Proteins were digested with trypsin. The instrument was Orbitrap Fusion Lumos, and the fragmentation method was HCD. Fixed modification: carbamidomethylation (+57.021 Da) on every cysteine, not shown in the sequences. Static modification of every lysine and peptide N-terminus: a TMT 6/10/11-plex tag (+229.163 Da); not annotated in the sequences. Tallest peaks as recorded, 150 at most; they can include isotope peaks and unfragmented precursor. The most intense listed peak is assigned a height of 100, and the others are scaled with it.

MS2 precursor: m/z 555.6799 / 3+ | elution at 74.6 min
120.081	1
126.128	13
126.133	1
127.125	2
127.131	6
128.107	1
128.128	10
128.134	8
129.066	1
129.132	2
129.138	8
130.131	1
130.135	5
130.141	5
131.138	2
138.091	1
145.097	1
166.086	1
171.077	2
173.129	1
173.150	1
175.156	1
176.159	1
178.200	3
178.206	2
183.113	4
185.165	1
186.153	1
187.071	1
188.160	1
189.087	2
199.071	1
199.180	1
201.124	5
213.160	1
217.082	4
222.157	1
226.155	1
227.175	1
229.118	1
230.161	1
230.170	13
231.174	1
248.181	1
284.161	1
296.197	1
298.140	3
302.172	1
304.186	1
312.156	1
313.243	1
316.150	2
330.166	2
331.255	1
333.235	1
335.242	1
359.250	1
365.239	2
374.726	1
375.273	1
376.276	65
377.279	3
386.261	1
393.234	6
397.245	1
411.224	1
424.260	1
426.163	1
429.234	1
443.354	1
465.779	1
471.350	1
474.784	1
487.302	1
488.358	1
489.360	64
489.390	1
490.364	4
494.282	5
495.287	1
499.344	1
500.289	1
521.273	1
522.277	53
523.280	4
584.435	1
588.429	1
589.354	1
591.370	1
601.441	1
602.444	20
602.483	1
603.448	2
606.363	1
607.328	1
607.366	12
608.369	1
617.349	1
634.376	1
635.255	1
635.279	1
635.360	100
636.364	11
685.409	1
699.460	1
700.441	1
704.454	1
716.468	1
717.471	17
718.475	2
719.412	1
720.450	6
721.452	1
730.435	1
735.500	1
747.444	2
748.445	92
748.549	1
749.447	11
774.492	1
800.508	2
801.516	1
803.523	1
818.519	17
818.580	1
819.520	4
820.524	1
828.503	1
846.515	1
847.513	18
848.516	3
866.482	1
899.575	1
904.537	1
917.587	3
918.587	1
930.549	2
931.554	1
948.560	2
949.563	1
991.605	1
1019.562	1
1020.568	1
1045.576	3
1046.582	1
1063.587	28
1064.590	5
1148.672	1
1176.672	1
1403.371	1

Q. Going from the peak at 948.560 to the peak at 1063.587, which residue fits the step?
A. A gap of 115.027 fits aspartate (D), residue mass 115.027.

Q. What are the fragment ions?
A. 376.276 = y1 +K; 489.360 = y2 +L; 602.444 = y3 +L; 717.471 = y4 +D; 818.519 = y5 +T; 917.587 = y6 +V; 393.234 = b1 +Y; 522.277 = b2 +E; 635.360 = b3 +I; 748.445 = b4 +I; 847.513 = b5 +V; 948.560 = b6 +T; 1063.587 = b7 +D; 1176.672 = b8 +L; 359.250 = y1-NH3; 471.350 = y2-H2O; 584.435 = y3-H2O; 699.460 = y4-H2O; 700.441 = y4-NH3; 800.508 = y5-H2O; 899.575 = y6-H2O; 617.349 = b3-H2O; 730.435 = b4-H2O; 930.549 = b6-H2O; 1045.576 = b7-H2O; 365.239 = a1; 494.282 = a2; 607.366 = a3; 720.450 = a4; 819.520 = a5; 1148.672 = a8; 173.129 = internal VT-CO; 183.113 = internal VT-H2O; 185.165 = internal IV-CO; 189.087 = internal TD-CO; 199.071 = internal TD-H2O; 199.180 = internal II-CO; 201.124 = internal VT; 213.160 = internal IV; 217.082 = internal TD; 227.175 = internal II; 229.118 = internal DL; 298.140 = internal VTD-H2O; 312.156 = internal TDL-H2O; 316.150 = internal VTD; 330.166 = internal TDL; 429.234 = internal IVTD; 230.170 = intact tag; 126.128 = reporter; 126.133 = reporter; 127.125 = reporter; 127.131 = reporter; 128.128 = reporter; 128.134 = reporter; 129.132 = reporter; 129.138 = reporter; 130.131 = reporter; 130.135 = reporter; 130.141 = reporter; 131.138 = reporter; 231.174 = intact tag iso1; 377.279 = y1 iso1; 490.364 = y2 iso1; 495.287 = a2 iso1; 523.280 = b2 iso1; 603.448 = y3 iso1; 608.369 = a3 iso1; 636.364 = b3 iso1; 718.475 = y4 iso1; 721.452 = a4 iso1; 749.447 = b4 iso1; 801.516 = y5-H2O iso1; 820.524 = a5 iso1; 848.516 = b5 iso1; 918.587 = y6 iso1; 931.554 = b6-H2O iso1; 949.563 = b6 iso1; 1046.582 = b7-H2O iso1; 1064.590 = b7 iso1

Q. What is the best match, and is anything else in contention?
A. YEIIVTDLLK
Certainty: 99%

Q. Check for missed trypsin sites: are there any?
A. Count: 0.

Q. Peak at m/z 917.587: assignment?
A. m/z 917.587 = y6; the last 6 residues (VTDLLK), charge 1+.

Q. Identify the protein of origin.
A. UDP-glucuronosyltransferase (Ugt1a6b, K9J7B2), residues 229 to 238.

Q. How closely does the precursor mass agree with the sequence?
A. We calculate m/z 555.6795, so the error is +0.8 ppm.